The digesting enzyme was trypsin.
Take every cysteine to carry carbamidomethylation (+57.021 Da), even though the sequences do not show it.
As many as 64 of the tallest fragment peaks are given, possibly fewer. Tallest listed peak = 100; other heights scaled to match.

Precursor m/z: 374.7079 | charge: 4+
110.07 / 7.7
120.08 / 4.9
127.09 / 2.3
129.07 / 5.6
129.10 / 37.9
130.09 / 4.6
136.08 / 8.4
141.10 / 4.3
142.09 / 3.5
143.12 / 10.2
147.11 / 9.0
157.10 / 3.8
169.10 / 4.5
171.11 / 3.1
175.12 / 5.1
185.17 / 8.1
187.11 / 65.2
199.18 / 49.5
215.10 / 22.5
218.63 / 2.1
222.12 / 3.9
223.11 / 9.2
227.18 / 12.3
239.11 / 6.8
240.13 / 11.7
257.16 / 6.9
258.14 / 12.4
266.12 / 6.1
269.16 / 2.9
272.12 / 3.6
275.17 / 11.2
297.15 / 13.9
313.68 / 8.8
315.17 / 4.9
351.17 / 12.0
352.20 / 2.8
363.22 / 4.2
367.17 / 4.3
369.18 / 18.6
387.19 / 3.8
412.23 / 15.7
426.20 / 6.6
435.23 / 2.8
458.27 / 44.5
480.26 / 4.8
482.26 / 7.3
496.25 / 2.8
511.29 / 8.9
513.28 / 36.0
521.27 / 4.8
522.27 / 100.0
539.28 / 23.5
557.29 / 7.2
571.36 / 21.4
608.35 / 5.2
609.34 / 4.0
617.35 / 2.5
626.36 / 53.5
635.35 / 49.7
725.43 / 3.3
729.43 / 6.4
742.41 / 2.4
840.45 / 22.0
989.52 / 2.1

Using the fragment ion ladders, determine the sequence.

The uncharged mass of the precursor at m/z 374.7079 (4+) is 1494.802 Da.

y ladder as read from the C-terminus, with water plus a proton (19.018) as the base:
y1 147.11: +128.09 = K
y2 275.17: +128.06 = Q
y3 412.23: +137.06 = H
y4 513.28: +101.05 = T
y5 626.36: +113.08 = L/I
y6 725.43: +99.07 = V
y7 840.45: +115.02 = D
Subtracting the last y ion from MH+: 655.36 = a stretch that the mass alone does not identify

With a proton (1.007) as the starting point, the b ladder from the N-terminus reads:
b2 258.14: +257.13 = tentatively A + W, or E + K, or R + T, order unknown
b3 387.19: +129.05 = E
b5 557.29: +170.10 = tentatively A + V, or G + L/I, order unknown

The complement of y 840.45 lies 99.08 from b 557.29: V

Partial sequence: (257.13 Da)E(170.10 Da)VDVLTHQK. L = Leu or Ile.

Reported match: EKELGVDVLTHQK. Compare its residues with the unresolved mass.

EK weighs 257.138, for the gap of 257.13.
LG weighs 170.106, for the gap of 170.10.
The whole peptide comes to 1494.804 Da, against 1494.802 measured.

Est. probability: 99%
Peak labels: 147.11 (y1 +K), 275.17 (y2 +Q), 412.23 (y3 +H), 513.28 (y4 +T), 626.36 (y5 +L), 313.68 (y5 2+), 725.43 (y6 +V), 363.22 (y6 2+), 840.45 (y7 +D), 258.14 (b2 +EK), 387.19 (b3 +E), 557.29 (b5 +LG), 129.10 (y1-H2O), 130.09 (y1-NH3), 257.16 (y2-H2O), 496.25 (y4-NH3), 608.35 (y5-H2O), 609.34 (y5-NH3), 240.13 (b2-H2O), 369.18 (b3-H2O), 482.26 (b4-H2O), 539.28 (b5-H2O), 272.12 (internal-GVD), 352.20 (internal-LTH), 367.17 (internal-THQ), 480.26 (internal-LTHQ), 110.07 (imm H)